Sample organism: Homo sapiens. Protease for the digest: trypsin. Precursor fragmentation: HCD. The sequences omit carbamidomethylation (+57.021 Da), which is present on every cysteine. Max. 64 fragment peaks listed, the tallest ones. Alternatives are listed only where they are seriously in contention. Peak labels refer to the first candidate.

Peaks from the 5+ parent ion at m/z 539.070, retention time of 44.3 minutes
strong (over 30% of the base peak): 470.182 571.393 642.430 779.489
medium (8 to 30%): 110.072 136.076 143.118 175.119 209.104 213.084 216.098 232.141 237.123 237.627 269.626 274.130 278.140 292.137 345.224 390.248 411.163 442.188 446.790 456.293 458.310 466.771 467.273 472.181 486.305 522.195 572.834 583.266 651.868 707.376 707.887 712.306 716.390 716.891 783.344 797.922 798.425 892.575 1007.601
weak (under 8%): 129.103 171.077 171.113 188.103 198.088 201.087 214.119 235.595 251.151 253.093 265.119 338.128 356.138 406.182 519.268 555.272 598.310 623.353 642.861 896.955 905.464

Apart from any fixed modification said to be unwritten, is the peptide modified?
Yes, specifically oxidation on M3.

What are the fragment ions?
- 175.12: y1+
- 232.14: y2+
- 345.22: y3+
- 458.31: y4+
- 571.39: y5+
- 642.43: y6+
- 779.49: y7+
- 390.25: y7++
- 892.58: y8+
- 446.79: y8++
- 1007.60: y9+
- 572.83: y10++
- 623.35: y11++
- 651.87: y12++
- 716.39: y13++
- 797.92: y14++
- 905.46: y16++
- 209.10: b2+
- 356.14: b3+
- 470.18: b4+
- 235.60: b4++
- 583.27: b5+
- 292.14: b5++
- 712.31: b6+
- 783.34: b7+
- 642.86: y12-H2O++
- 896.96: y16-NH3++
- 338.13: b3-H2O+
- 406.18: b4-CH4SO+
- 519.27: b5-CH4SO+
- 442.19: a4+
- 555.27: a5+
- 143.12: internal-AV-CO
- 171.11: internal-AV
- 188.10: internal-NT-CO
- 198.09: internal-NT-H2O
- 201.09: internal-EA
- 214.12: internal-VN
- 216.10: internal-NT
- 237.12: internal-TY-CO
- 251.15: internal-IH
- 253.09: internal-HD
- 265.12: internal-TY
- 411.16: internal-GTHD
- 110.07: immonium H
- 136.08: immonium Y
- 716.89: y13++ 13C
- 798.43: y14++ 13C

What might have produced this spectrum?
HAM(ox)NLEAVNTYEGTHDIHALILGR (0.99)

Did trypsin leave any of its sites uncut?
There are none.

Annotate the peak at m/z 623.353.
The peak at m/z 623.353 is y11++: the last 11 residues (THDIHALILGR), charge 2+.

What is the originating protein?
Glutaryl-CoA dehydrogenase, mitochondrial (GCDH, Q92947), residues 403 to 426.

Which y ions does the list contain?
y1, y2, y3, y4, y5, y6, y7, y8, y9, y10, y11, y12, y13, y14 and y16.